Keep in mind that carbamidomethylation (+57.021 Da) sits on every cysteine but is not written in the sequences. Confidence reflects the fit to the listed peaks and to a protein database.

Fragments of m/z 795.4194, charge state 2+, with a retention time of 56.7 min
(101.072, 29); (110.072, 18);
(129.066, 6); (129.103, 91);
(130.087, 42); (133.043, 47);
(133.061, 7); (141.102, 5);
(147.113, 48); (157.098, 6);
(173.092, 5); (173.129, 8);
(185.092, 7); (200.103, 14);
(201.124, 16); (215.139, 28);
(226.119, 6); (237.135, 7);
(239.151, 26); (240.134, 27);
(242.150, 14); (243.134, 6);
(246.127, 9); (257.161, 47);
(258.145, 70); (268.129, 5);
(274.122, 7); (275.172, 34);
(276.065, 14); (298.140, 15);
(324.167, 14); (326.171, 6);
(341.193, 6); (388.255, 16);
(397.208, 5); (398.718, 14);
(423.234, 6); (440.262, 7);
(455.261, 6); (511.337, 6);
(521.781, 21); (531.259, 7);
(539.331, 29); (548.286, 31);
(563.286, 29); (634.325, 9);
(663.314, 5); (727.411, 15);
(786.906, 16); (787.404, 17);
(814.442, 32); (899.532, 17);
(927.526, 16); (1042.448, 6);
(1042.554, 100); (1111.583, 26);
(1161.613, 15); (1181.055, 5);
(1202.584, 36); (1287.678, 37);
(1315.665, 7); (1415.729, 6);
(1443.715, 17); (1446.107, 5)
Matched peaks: 1042.554 b(10); 129.103 y(1)-H2O; 258.145 y(2)-NH3; 147.113 y(1); 133.043 Imm-C(cam); 257.161 y(2)-H2O; 130.087 y(1)-NH3; 1287.678 a(12); 1202.584 b(11); 275.172 y(2); 814.442 b(8); 548.286 y(4); 539.331 b(5); 101.072 Imm-Q; 521.781 b(10)(2+); 899.532 a(9); 787.404 p-NH3(2+) M+1; 1443.715 b(13); 927.526 b(9); 201.124 int(SL); 388.255 y(3); 786.906 p-NH3(2+); 727.411 b(7); 276.065 int(DC); 242.150 int(LQ); 398.718 b(8)-H2O(2+); 324.167 b(3)-NH3; 246.127 int(CL-CO); 173.129 int(SL-CO); 531.259 y(4)-NH3; 1315.665 b(12); 440.262 b(4); 274.122 int(CL); 185.092 b(2); 455.261 b(9)-H2O(2+); 423.234 b(4)-NH3; 1415.729 a(13); 341.193 b(3); 157.098 a(2); 511.337 a(5); 663.314 y(5)
Putative peptide: SPRVVSTSLDCLQK (prob. 0.99)
Mods: only the fixed ones
Elemental formula: C66H116N20O23S
Calculated monoisotopic mass: 1588.8243 Da
Bond coverage: 11 of 13
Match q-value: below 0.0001
Protein match: Brefeldin A-inhibited guanine nucleotide-exchange protein 2 (Arfgef2, A2A5R2)
Taxon: Mus musculus
Neutral mass: 1588.824 Da
Order taken from the database: S1-P2, S6-T7

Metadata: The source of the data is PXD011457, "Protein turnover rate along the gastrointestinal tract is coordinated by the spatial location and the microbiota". The sample material stems from Mus musculus. Enzyme: trypsin. Note that fragmentation was by HCD.